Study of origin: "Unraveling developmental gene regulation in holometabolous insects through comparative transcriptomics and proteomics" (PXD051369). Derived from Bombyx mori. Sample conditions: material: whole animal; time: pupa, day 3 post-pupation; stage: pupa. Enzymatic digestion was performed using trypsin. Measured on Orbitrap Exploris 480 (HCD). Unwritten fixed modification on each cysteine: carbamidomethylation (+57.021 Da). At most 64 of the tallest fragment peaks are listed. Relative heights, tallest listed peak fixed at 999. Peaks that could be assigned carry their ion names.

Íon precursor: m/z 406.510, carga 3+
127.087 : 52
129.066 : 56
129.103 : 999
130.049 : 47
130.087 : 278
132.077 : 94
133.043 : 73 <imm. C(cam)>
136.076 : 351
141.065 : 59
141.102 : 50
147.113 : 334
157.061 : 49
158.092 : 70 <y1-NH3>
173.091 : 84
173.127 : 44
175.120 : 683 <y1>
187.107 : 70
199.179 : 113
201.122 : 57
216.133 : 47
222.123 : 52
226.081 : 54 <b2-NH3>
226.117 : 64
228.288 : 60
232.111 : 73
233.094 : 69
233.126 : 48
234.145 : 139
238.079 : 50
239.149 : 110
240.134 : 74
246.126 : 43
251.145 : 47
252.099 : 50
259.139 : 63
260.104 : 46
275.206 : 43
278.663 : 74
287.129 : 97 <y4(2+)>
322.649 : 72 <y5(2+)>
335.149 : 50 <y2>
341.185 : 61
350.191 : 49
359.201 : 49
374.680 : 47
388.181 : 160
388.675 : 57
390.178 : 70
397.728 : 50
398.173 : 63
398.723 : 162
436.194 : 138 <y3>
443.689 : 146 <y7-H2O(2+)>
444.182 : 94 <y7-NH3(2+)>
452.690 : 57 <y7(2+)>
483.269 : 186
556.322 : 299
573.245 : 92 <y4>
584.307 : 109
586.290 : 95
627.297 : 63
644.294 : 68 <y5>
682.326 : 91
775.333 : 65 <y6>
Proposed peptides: {"NQAEMAHTCR": "secure, 99%"}
Elemental formula: C46H76N18O17S2 | Calculated mass: 1216.5077 Da | Measured neutral mass: 1216.508 Da | Residues whose order the peaks leave open: N1-A3